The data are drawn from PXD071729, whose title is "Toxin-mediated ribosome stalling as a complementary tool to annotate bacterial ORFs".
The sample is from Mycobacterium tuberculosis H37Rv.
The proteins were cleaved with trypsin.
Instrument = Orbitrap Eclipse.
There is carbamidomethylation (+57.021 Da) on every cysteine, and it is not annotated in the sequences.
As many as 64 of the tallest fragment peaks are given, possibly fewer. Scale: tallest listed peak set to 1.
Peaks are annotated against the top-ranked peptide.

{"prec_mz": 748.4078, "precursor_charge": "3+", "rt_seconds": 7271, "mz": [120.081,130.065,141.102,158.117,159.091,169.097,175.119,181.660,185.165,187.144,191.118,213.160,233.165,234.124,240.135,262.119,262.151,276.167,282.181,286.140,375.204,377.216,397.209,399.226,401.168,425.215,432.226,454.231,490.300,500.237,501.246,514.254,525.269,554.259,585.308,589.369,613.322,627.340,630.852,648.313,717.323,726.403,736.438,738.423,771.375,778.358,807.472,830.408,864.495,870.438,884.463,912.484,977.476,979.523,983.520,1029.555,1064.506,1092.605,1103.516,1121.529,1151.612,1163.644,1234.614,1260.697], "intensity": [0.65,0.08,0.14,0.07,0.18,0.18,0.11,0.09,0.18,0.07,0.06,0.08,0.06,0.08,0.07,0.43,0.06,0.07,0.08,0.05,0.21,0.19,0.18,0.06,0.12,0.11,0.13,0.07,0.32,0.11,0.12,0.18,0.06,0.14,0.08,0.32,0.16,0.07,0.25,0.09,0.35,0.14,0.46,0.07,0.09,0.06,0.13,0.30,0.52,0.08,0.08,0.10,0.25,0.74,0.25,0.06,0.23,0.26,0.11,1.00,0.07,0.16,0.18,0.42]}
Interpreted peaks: 120.081 imm(F) | 141.102 internal-AP-CO | 159.091 imm(W) | 169.097 internal-AP | 175.119 y1 | 185.165 a2 | 213.160 b2 | 240.135 internal-APA | 276.167 y2 | 282.181 internal-PAI | 286.140 internal-GDI | 375.204 internal-GAFV | 377.216 y3 | 397.209 internal-PAID | 399.226 internal-GDII | 401.168 internal-DGDI | 454.231 internal-PAIDG | 490.300 y4 | 500.237 b5 | 525.269 internal-PAIDGA | 589.369 y5 | 613.322 b6 | 630.852 y12 2+ | 726.403 b7 | 736.438 y6 | 807.472 y7 | 864.495 y8 | 912.484 b8 | 979.523 y9 | 983.520 b9 | 1092.605 y10 | 1151.612 b11 | 1163.644 y11 | 1260.697 y12
Possible identities:
1. LVDGDIIWAPAIDGAFVLTTR (confidence 99%)
Mods: none
Elemental formula: C104H163N25O30
Neutral mass: 2242.202 Da